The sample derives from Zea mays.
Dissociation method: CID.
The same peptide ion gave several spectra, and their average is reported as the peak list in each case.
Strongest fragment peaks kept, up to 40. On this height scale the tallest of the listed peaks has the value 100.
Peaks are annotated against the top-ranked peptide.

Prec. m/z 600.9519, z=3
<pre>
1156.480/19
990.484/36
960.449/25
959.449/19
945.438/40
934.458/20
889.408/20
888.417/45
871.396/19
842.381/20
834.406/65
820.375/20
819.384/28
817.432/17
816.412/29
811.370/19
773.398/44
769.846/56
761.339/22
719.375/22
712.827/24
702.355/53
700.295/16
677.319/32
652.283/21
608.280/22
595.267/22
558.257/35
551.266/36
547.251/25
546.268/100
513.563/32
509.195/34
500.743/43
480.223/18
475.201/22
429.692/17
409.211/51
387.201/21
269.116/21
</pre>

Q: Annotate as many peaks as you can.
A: 387.201 = y7²⁺ | 409.211 = y3 | 480.223 = y9²⁺ | 513.563 = y15³⁺ | 546.268 = y4 | 551.266 = y11²⁺ | 595.267 = precursor-NH3³⁺ | 608.280 = y12²⁺ | 700.295 = b6 | 702.355 = y6 | 761.339 = y15-NH3²⁺ | 769.846 = y15²⁺ | 773.398 = y7 | 819.384 = y16²⁺ | 842.381 = b8 | 871.396 = y8-NH3 | 888.417 = y8 | 889.408 = y8+i | 959.449 = y9 | 1156.480 = b12

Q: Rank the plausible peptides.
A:
1) YVDAHNAAADAGVHSFR [confident]